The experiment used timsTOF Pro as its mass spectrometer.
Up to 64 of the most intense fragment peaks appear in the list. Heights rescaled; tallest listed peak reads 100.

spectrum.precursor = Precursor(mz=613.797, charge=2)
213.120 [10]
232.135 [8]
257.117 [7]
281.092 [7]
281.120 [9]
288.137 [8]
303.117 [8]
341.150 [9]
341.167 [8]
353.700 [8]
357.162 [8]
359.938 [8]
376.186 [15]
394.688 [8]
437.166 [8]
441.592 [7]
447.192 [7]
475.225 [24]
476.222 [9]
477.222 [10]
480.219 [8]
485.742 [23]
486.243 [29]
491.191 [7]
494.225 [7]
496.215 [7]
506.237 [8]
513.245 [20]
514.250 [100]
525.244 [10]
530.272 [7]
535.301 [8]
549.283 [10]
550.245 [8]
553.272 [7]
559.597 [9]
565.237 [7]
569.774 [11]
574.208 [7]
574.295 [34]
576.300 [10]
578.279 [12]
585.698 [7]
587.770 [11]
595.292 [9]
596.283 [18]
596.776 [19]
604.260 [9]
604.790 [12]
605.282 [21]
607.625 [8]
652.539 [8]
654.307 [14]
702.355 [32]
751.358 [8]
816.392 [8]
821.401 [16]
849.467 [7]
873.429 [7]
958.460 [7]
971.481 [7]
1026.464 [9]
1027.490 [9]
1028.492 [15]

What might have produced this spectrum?
AQGPGNQVDQGR 99%

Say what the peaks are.
475.225 y_4
477.222 y_9-17^2
485.742 y_9^2
514.250 y_10^2
525.244 b_6
569.774 y_11-17^2
574.295 y_5
578.279 y_11^2
604.790 p-18^2
605.282 p-17^2
702.355 y_6
816.392 y_7
873.429 y_8
1027.490 y_10

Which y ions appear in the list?
y4, y5, y6, y7, y8, y9, y10 and y11.

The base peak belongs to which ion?
The signal at m/z 514.250 is annotated y_10^2: the last 10 residues (GPGNQVDQGR), charge 2+.

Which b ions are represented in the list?
b6.

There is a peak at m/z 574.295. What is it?
m/z 574.295: y_5, the last 5 residues (VDQGR), charge 1+.